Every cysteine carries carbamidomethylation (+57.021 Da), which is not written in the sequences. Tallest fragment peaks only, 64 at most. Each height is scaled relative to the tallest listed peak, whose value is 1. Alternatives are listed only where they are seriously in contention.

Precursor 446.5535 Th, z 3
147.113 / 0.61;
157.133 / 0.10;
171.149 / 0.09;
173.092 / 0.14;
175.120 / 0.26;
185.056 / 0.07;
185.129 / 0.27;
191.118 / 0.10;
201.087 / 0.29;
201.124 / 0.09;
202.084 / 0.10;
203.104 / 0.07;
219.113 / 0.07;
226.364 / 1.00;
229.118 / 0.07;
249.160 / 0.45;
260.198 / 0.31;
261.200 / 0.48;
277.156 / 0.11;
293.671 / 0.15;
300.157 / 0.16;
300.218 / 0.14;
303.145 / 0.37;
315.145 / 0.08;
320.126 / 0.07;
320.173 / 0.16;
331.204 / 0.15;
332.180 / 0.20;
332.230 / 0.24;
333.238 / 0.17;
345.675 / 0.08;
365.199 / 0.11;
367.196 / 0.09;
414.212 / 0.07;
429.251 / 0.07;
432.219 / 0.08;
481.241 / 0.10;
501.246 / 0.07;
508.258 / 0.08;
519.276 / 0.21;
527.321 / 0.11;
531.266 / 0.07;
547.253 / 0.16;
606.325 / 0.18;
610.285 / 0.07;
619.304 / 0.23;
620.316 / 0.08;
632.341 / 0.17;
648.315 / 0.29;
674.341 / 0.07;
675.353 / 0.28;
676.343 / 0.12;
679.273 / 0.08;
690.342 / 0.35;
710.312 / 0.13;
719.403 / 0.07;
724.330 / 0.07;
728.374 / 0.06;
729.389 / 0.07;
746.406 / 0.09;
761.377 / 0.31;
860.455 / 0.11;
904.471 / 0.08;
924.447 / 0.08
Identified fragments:
| m/z | ion |
|---|---|
| 147.11 | y1+ |
| 367.20 | y3+ |
| 481.24 | y4+ |
| 610.29 | y5+ |
| 724.33 | y6+ |
| 924.45 | y8+ |
| 277.16 | b2+ |
| 414.21 | b3+ |
| 501.25 | b4+ |
| 728.37 | b6+ |
| 249.16 | a2+ |
Plausible peptides:
* LYHSINENGYK (confidence 99%)
PTMs: none | Chemical formula: C60H88N16O19 | Calculated mass: 1336.6412 Da | Backbone bonds with an ion: 8 of 10 | Precursor neutral mass: 1336.639 Da | Order not shown by the fragments: L1-Y2, G9-Y10

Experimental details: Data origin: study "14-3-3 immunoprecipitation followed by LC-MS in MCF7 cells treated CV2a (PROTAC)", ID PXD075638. Source species: Homo sapiens. The sample: strain: MCF7; material: cells; extract: pan-14-3-3 immunoprecipitation. Enzyme: trypsin. How were the spectra acquired? On Orbitrap Exploris 480, using HCD.